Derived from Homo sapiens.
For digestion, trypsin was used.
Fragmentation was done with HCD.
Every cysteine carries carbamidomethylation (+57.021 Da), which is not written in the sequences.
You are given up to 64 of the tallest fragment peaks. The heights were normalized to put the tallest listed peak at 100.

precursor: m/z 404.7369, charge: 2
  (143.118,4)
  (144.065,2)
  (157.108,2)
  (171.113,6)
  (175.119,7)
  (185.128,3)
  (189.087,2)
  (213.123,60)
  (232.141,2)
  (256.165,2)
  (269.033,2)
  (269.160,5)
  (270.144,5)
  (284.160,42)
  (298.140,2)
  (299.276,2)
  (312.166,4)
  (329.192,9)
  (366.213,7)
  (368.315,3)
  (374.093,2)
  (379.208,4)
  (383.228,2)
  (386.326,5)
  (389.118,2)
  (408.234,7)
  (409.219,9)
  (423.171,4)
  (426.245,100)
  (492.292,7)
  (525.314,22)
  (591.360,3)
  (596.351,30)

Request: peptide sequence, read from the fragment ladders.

Given a precursor m/z of 404.7369 and a charge of 2+, the neutral mass equals 807.459 Da.

y series, read from the C-terminus, beginning at water plus a proton (19.018):
y1 175.119: +156.101 = R
y2 232.141: +57.022 = G
y3 329.192: +97.051 = P
y4 426.245: +97.053 = P
y5 525.314: +99.069 = V
y6 596.351: +71.037 = A
Whole peptide (MH+) minus the last y ion: 212.12 = an unread stretch

From a start of one proton (1.007), the b ions read from the N-terminal end:
b ion 213.123: +212.116 = an unread stretch
b ion 284.160: +71.037 = A
b ion 383.228: +99.068 = V

Together the steps give [gap 212.116]AVPPGR, with each open stretch written as its mass.

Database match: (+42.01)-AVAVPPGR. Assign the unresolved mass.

Gap 212.116 -> (+42.01)-AV (212.116)
The whole peptide comes to 807.460 Da, against 807.459 measured.

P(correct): 99%
Ion assignments: {"int. VA-CO": 143.118, "y(1)-H2O": 157.108, "int. VA": 171.113, "y(1)": 175.119, "a(2)": 185.128, "b(2)": 213.123, "y(2)": 232.141, "a(3)": 256.165, "b(3)": 284.160, "y(3)-NH3": 312.166, "y(3)": 329.192, "b(4)": 383.228, "y(4)-H2O": 408.234, "y(4)-NH3": 409.219, "y(4)": 426.245, "y(5)": 525.314, "y(6)": 596.351}